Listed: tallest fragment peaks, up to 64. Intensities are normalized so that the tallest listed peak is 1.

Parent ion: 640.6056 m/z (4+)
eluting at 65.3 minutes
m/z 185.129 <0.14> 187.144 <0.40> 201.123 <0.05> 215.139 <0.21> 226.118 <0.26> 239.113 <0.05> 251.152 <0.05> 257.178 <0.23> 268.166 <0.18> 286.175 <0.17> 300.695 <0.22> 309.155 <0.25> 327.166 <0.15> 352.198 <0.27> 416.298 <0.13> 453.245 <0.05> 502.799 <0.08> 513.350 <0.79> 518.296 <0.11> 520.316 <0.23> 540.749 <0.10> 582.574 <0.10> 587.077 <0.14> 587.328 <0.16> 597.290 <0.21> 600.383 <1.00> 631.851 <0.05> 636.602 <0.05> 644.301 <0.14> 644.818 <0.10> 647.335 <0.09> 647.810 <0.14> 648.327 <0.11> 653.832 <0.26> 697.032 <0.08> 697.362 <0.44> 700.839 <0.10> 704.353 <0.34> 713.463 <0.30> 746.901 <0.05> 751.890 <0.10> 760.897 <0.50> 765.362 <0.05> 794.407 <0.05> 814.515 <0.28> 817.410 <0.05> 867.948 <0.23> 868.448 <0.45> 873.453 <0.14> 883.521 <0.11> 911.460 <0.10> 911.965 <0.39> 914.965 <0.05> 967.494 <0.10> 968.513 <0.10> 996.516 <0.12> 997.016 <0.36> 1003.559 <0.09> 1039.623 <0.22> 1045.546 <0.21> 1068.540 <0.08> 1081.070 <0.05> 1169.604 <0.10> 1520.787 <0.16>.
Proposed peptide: TLHTTASNW[Dioxidation]LHLIPQTLSPLKR (80%); none of these (20%)
Neutral mass: 2558.393 Da
Annotation: y3+ +LKR = 416.298 | y4+ +P = 513.350 | y4++ = 257.178 | y5+ +S = 600.383 | y5++ = 300.695 | y6+ +L = 713.463 | y7+ +T = 814.515 | y9+ +PQ = 1039.623 | y9++ = 520.316 | y17++ = 1003.559 | y20++++ +HTT = 587.077 | b2+ +TL = 215.139 | b3+ +H = 352.198 | b4+ +T = 453.245 | b11++ = 647.810 | b12++ +L = 704.353 | b13+ +I = 1520.787 | b13++ = 760.897 | b15++ +PQ = 873.453 | b13-H2O++ = 751.890 | b16-H2O++ = 914.965 | a2+ = 187.144 | internal LS = 201.123 | internal PQ = 226.118 | internal HT = 239.113 | internal LH = 251.152 | internal PQT-H2O = 309.155 | internal PQT = 327.166 | y20++++ isotope = 587.328

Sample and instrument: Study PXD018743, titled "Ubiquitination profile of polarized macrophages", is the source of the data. The sample is from Mus musculus. Sample details: material: macrophages; treatment: lipopolysaccharide; extract: K-ε-GG ubiquitin remnant peptide enrichment. The protease here was trypsin. Acquisition: HCD on Q Exactive.